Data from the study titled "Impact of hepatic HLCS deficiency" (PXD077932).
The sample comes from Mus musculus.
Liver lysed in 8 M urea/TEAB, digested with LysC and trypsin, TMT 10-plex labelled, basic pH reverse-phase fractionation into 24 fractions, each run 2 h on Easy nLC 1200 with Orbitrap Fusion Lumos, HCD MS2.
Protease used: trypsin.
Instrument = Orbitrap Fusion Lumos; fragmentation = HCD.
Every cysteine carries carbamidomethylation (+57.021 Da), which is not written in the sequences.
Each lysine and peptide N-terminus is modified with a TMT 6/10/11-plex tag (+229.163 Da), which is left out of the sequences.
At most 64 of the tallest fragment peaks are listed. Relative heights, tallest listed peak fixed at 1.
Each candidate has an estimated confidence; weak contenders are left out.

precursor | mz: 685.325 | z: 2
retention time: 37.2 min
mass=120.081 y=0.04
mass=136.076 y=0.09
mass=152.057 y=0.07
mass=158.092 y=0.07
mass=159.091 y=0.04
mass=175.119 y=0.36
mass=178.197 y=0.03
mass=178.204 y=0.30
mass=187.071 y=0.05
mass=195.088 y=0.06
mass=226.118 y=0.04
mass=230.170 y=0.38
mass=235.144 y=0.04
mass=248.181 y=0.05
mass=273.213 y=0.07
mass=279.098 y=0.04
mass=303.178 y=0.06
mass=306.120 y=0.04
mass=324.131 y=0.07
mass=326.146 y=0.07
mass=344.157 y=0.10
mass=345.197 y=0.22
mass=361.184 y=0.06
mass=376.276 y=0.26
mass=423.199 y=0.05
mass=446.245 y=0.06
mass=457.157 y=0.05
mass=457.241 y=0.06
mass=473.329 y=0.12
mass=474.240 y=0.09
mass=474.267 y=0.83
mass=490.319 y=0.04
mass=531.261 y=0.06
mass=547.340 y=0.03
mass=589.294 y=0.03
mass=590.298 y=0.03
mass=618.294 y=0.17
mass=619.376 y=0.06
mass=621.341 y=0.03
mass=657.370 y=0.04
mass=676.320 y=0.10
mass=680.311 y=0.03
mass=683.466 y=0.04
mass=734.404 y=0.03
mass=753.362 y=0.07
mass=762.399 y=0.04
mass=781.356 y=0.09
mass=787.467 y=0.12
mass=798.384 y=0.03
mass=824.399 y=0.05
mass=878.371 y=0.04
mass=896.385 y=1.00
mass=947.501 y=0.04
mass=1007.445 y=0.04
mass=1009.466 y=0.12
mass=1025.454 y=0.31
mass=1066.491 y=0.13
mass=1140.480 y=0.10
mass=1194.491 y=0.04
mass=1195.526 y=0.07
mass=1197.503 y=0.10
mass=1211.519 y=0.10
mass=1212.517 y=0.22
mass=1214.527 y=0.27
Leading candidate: DEGSYDLGER (confidence 99%)
Modified residues: only the fixed ones
Calculated mass: 1368.6360 Da
Cleavages seen: 9 of 9
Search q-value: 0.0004
Source protein: Syndecan-2 (Sdc2, P43407)
Location: 176-185
Order not shown by the fragments: none
Peak labels:
y(1)	175.119
y(3)	361.184
y(4)	474.267
y(5)	589.294
y(9)	1025.454
b(1)	345.197
b(2)	474.240
b(3)	531.261
b(4)	618.294
b(5)	781.356
b(6)	896.385
b(7)	1009.466
b(8)	1066.491
b(9)	1195.526
y(1)-NH3	158.092
y(3)-NH3	344.157
y(4)-NH3	457.241
y(9)-H2O	1007.445
b(6)-H2O	878.371
a(2)	446.245
a(4)	590.298
a(5)	753.362
parent-H2O^2	676.320
int(EG)	187.071
int(YD)	279.098
Y immonium	136.076
cleaved tag	230.170